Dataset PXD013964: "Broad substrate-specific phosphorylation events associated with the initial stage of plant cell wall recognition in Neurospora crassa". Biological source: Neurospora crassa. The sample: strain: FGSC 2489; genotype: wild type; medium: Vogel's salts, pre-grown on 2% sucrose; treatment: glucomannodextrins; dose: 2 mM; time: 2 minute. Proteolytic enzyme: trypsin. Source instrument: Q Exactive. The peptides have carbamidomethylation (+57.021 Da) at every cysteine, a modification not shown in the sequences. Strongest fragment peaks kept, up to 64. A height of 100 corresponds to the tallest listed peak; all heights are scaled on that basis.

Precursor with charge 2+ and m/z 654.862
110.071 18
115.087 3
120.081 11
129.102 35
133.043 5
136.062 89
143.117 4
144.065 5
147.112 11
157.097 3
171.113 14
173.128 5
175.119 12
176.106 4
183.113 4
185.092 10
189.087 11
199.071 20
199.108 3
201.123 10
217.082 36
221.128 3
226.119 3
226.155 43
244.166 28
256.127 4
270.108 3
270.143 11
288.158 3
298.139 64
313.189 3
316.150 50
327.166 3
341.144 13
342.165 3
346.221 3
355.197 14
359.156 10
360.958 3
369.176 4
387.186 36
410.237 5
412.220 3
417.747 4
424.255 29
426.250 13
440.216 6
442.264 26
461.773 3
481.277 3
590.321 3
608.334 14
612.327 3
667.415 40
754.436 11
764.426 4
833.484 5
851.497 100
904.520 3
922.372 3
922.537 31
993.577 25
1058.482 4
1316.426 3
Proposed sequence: DTVAAPSPKPTPK
Assignment confidence: 99%
Mods: none
Chemical formula: C58H97N15O19
Calculated mass: 1307.7085 Da
Intensity explained: 74%
Cleavages seen: 9 of 12
Stretches of unproven order: D1-T2, P8-K9, P10-T11
Ion assignments:
147.112,y1 +K
244.166,y2 +P
442.264,y4 +PT
667.415,y6 +PK
754.436,y7 +S
851.497,y8 +P
426.250,y8²⁺
922.537,y9 +A
461.773,y9²⁺
993.577,y10 +A
217.082,b2 +DT
316.150,b3 +V
387.186,b4 +A
129.102,y1-H2O
226.155,y2-H2O
424.255,y4-H2O
833.484,y8-H2O
417.747,y8-NH3²⁺
904.520,y9-H2O
199.071,b2-H2O
298.139,b3-H2O
369.176,b4-H2O
440.216,b5-H2O
189.087,a2
288.158,a3
143.117,int. VA-CO
157.097,int. PS-CO
171.113,int. VA
173.128,int. TV-CO
183.113,int. TV-H2O
185.092,int. PS
199.108,int. PT
201.123,int. TV
256.127,int. APS
313.189,int. SPK
327.166,int. AAPS
410.237,int. PSPK